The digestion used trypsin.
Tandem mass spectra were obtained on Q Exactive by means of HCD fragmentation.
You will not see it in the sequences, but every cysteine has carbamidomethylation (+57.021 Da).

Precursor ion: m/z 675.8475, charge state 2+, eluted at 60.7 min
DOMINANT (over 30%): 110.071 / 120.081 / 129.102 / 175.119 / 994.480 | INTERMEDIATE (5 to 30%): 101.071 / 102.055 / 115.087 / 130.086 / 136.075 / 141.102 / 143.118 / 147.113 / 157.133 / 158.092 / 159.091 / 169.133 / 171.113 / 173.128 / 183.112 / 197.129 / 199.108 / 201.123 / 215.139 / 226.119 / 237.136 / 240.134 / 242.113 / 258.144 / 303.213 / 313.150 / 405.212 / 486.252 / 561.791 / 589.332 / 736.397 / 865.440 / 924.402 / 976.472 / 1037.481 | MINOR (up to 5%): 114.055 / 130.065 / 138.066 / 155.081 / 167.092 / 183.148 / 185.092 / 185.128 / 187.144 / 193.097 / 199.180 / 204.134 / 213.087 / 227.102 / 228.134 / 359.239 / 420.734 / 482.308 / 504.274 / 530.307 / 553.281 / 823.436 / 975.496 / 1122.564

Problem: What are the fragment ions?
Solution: 175.119 is y1 +R, 359.239 is y3 +AL, 589.332 is y5 +TE, 736.397 is y6 +F, 865.440 is y7 +E, 994.480 is y8 +E, 1122.564 is y9 +K, 561.791 is y9 2+, 486.252 is b4, 158.092 is y1-NH3, 976.472 is y8-H2O, 553.281 is y9-NH3 2+, 201.123 is a2, 102.055 is imm. E, 120.081 is imm. F

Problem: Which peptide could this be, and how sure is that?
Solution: DLKEEFTEALR
Confidence in the match: 0.99

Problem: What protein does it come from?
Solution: Tripeptidyl-peptidase 2 (TPP2, P29144), residues 1016 to 1026.